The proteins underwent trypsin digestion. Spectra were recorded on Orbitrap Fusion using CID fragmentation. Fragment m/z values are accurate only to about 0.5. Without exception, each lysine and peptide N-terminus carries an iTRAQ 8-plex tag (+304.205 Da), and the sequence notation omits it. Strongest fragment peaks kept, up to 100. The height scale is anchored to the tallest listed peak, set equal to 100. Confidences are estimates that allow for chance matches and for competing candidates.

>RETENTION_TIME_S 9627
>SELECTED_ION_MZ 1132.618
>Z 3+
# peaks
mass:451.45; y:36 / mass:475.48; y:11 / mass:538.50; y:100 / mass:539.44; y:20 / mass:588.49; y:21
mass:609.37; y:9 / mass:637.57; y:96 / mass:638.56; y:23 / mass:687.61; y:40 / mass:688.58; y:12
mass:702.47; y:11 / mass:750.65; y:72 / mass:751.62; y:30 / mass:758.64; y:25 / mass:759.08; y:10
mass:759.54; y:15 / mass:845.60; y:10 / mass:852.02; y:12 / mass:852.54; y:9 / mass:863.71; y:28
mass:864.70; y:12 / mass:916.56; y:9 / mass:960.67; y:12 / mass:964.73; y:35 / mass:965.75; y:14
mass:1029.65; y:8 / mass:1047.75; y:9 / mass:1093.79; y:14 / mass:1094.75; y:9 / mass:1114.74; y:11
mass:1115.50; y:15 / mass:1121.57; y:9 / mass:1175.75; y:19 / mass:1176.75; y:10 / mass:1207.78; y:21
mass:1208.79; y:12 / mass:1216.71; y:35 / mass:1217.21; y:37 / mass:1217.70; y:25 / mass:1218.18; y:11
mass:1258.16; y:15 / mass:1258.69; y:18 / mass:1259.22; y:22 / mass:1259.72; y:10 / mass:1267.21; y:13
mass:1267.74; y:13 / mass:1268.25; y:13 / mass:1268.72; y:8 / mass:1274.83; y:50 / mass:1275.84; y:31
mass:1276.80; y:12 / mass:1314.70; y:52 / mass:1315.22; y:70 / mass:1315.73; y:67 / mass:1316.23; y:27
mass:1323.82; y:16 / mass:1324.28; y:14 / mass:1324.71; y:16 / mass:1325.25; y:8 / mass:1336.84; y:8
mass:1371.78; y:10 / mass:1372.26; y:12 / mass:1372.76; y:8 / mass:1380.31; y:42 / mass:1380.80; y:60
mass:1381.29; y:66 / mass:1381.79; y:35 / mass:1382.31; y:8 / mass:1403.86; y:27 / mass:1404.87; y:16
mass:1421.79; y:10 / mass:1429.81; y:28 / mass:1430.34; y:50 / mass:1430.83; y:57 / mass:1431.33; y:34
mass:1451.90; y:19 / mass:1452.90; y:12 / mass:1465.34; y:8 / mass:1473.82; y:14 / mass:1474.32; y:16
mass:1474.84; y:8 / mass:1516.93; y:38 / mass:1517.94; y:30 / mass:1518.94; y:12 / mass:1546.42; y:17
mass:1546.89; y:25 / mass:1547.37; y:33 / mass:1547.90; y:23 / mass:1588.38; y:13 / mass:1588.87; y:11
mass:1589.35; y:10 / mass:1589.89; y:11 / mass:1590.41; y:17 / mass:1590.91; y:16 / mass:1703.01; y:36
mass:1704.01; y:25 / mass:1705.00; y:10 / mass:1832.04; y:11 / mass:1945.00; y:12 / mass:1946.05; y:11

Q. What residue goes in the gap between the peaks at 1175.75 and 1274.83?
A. gap=99.08; residue=valine (V); residue mass=99.07

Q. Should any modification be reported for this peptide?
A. Nope.

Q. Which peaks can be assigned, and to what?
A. 451.45: y1, 475.48: b2, 538.50: y2, 539.44: y2 isotope, 588.49: b3, 637.57: y3, 638.56: y3 isotope, 687.61: b4, 688.58: b4 isotope, 750.65: y4, 751.62: y4 isotope, 758.64: b5, 759.08: b13^2, 845.60: b6 or y5-H2O, 852.02: b14^2, 863.71: y5, 864.70: y5 isotope, 916.56: b15^2, 960.67: b7, 964.73: y6, 965.75: y6 isotope, 1029.65: b8-H2O, 1047.75: b8, 1093.79: y7, 1094.75: y7 isotope, 1175.75: b10, 1176.75: b10 isotope, 1207.78: y8, 1208.79: y8 isotope, 1216.71: b20^2, 1267.21: b21^2, 1274.83: b11, 1275.84: b11 isotope, 1314.70: b22-H2O^2, 1323.82: b22^2, 1336.84: y9, 1380.31: b23^2, 1403.86: b12, 1429.81: b24^2, 1451.90: y10, 1452.90: y10 isotope, 1516.93: b13, 1703.01: b14, 1704.01: b14 isotope, 1832.04: b15

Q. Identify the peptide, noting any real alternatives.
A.
1) GILVASDSGAVELWELDENETLIVSK (99%)

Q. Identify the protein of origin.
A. Methylosome protein WDR77 (Wdr77, Q4QR85), residues 93 to 118.

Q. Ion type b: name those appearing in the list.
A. b2, b3, b4, b5, b7, b8, b10, b11, b12, b13, b14, b15, b20, b21, b22, b23 and b24.

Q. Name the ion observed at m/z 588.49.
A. The peak at m/z 588.49 is b3: the first 3 residues (GIL), charge 1+.